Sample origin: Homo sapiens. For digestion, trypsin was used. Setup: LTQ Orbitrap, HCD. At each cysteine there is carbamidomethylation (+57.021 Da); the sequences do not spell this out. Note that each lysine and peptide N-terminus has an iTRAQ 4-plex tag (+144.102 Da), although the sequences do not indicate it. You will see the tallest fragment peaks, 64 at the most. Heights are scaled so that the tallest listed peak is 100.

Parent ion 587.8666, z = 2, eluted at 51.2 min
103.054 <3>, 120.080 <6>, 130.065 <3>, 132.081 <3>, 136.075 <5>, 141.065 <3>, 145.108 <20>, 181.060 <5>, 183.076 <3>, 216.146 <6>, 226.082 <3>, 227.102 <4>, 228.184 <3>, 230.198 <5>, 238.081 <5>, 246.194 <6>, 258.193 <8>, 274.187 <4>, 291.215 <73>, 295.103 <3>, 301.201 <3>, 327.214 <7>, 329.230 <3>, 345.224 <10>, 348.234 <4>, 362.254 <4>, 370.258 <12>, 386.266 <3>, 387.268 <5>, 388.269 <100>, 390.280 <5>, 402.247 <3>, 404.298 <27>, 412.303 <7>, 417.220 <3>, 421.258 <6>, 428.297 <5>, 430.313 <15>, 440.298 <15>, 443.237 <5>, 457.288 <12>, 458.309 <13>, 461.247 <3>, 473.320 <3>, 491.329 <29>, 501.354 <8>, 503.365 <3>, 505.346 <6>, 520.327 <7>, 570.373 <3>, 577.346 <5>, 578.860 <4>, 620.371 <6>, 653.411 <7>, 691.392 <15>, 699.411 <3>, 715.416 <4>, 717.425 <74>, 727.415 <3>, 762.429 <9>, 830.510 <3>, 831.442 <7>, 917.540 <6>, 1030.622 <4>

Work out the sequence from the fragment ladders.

Precursor m/z 587.8666, charge 2+, neutral mass 1173.719 Da.

Stepping through the y ions from the C-terminus, beginning from water plus a proton (19.018):
y1 291.215: +272.197 = K(+144.10)
y2 404.298: +113.083 = L/I
y3 491.329: +87.031 = S
y4 620.371: +129.042 = E
y5 717.425: +97.054 = P
y6 830.510: +113.085 = L/I
y7 917.540: +87.030 = S
Taking the last y ion from MH+ leaves 257.19 = L/I with the terminal +144.10

b series, read from the N-terminus, beginning at a proton (1.007):
b1 258.193: +257.186 = L/I with the terminal +144.10
b2 345.224: +87.031 = S
b3 458.309: +113.085 = L/I

The sequence assigned to this spectrum is ISLPESLK, and its computed mass is 1173.721 Da. Note that the steps do not separate L from I.

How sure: very high
Explained peaks: 717.425 [y5], 291.215 [y1], 491.329 [y3], 404.298 [y2], 145.108 [intact tag], 440.298 [b3-18], 430.313 [a3], 458.309 [b3], 345.224 [b2], 258.193 [b1], 327.214 [b2-18], 917.540 [y7], 620.371 [y4], 387.268 [y2-17], 230.198 [a1], 274.187 [y1-17], 227.102 [internal PE], 578.860 [parent-18(2+)], 473.320 [y3-18], 699.411 [y5-18], 830.510 [y6]